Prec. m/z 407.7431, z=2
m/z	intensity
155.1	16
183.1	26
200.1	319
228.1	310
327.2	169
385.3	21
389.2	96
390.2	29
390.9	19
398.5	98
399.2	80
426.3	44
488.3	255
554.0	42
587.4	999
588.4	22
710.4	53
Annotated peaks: a_2 (200.1), b_2 (228.1), b_3 (327.2), y_4 (389.2), y_4 13C (390.2), p-H2O++ (398.5), b_4 (426.3), y_5 (488.3), y_6 (587.4), y_6 13C (588.4)
Peptide call: NIVVGANK
Assignment confidence: very high, 99%
Other possibilities: none in contention
Modified residues: none
Chemical formula: C35H63N11O11
Calculated mass: 813.4709 Da
Error: +1.0 ppm
Explained intensity: 90%
Bond coverage: 3 of 7
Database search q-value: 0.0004
From protein: Proline--tRNA ligase 1 (proS1, Q18CD2)

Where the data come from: This one is from Clostridioides difficile 630. Cytosolic protein from sonicated cells, 14N sample mixed 1:1 with 15N heavy standard, SDS-PAGE with 10 gel slices, in-gel trypsin digestion, iRT peptides; nanoLC C18 80 min gradient, LTQ Orbitrap Velos Pro, top-20 DDA. Proteins were proteolysed with trypsin. Data were collected with CID fragmentation on LTQ Orbitrap Velos. Expect fragment mass errors of up to 0.5 m/z.